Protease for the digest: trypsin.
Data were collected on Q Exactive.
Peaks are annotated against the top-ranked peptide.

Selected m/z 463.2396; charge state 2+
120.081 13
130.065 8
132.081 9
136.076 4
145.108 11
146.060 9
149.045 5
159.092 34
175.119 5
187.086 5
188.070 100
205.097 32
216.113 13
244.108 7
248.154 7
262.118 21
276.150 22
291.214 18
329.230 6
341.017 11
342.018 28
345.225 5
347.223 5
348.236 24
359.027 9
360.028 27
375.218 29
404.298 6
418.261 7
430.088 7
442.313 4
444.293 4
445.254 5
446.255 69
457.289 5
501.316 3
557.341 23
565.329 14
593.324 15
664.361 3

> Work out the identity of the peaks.
ion	m/z
imm F	120.08
tag ion	145.11
imm W	159.09
y1-H2O	187.09
y1	205.10
y2-H2O	244.11
a1	248.15
y2	262.12
b1	276.15
a2	347.22
b2	375.22
a3	418.26
b3	446.26
a4	565.33
b4	593.32
b5	664.36

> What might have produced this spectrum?
(+144.10)-MVAFAGW 99%

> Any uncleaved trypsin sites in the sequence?
No, none.

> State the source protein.
Aminomethyltransferase, mitochondrial (Amt, Q8CFA2), residues 49 to 55.

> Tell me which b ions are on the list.
b1, b2, b3, b4 and b5.